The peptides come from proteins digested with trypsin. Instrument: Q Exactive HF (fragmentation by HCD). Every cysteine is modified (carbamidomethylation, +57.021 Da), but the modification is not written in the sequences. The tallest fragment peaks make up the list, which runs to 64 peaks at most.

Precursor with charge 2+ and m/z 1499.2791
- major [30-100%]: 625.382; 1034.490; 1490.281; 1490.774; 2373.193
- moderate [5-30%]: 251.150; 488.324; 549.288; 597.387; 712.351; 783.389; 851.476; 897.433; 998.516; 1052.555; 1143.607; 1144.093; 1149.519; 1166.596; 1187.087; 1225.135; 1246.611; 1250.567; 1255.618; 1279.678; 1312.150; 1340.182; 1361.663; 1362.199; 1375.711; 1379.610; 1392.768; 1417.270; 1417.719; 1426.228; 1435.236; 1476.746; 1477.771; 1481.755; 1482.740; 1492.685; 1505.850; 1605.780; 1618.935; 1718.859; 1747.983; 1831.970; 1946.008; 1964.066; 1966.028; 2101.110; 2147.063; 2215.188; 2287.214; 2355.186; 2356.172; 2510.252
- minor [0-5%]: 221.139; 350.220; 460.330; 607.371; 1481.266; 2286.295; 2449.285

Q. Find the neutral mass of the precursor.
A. With 1.00728 as the proton mass, (m/z − 1.00728) × 2 = 2996.544 Da.

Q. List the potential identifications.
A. KFVIHPESNNLIIIETDHNAYTEATK
Confidence: 99%

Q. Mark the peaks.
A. b5 = 625.382, parent-NH3 2+ = 1490.774, y21 = 2373.193, y9 = 1034.490, parent-H2O 2+ = 1490.281, b12 = 1392.768, y14 = 1605.780, y13 = 1492.685, y12 = 1379.610, b13 = 1505.850, b17 = 1964.066, a5 = 597.387, b14 = 1618.935, y11 = 1250.567, y22 2+ = 1255.618, y21-NH3 = 2356.172, b24 2+ = 1375.711, y8 = 897.433, b15 = 1747.983, b11 = 1279.678, y7 = 783.389, b23 2+ = 1340.182, y15 = 1718.859, y6 = 712.351, y5 = 549.288, y25 2+ = 1435.236, b25-NH3 2+ = 1417.719, y21-H2O = 2355.186, b4 = 488.324, y21 2+ = 1187.087, y22-H2O 2+ = 1246.611, b25 2+ = 1426.228, y22 = 2510.252, y19 = 2147.063, y10 = 1149.519, b7 = 851.476, b21 2+ = 1225.135, b18 = 2101.110, y17 = 1946.008, y16 = 1831.970, b10 = 1166.596, y23 2+ = 1312.150, b19 = 2215.188, b20 2+ = 1143.607, internal-IH = 251.150, b9 = 1052.555, a4 = 460.330, b21 = 2449.285, b5-H2O = 607.371, internal-VIH = 350.220

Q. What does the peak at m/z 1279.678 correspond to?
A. That's b11 at m/z 1279.678, in other words the first 11 residues (KFVIHPESNNL), charge 1+.

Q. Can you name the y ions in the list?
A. y5, y6, y7, y8, y9, y10, y11, y12, y13, y14, y15, y16, y17, y19, y21, y22, y23 and y25.

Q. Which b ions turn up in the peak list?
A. b4, b5, b7, b9, b10, b11, b12, b13, b14, b15, b17, b18, b19, b20, b21, b23, b24 and b25.